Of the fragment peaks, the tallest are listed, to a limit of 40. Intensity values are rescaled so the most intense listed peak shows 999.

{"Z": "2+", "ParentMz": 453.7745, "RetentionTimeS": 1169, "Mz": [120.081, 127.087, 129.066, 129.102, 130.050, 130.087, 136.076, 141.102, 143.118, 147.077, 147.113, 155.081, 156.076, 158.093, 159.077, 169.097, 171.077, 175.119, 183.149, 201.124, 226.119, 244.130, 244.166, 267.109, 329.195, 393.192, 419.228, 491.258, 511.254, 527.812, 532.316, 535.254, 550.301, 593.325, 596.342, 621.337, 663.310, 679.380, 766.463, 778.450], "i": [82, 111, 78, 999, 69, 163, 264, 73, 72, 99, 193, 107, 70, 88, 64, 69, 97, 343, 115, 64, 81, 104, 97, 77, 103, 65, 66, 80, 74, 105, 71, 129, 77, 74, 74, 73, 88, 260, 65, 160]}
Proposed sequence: KVFLNGTK
Certainty: 0.99
Modified residues: none | Precursor error: +1.1 ppm | Bonds covered: 5 of 7
What each peak is:
129.102: y1-H2O+
679.380: y6+
147.113: y1+
130.087: y1-NH3+
778.450: y7+
120.081: F immonium
532.316: y5+
419.228: y4+

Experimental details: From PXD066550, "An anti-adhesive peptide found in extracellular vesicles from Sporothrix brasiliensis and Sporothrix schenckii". organism=Sporothrix sp. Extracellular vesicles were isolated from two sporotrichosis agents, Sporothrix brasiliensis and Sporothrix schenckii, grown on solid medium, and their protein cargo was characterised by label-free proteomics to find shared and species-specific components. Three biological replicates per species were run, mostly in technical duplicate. Proteins were digested with trypsin. Spectra from Orbitrap Exploris 480, fragmentation method HCD.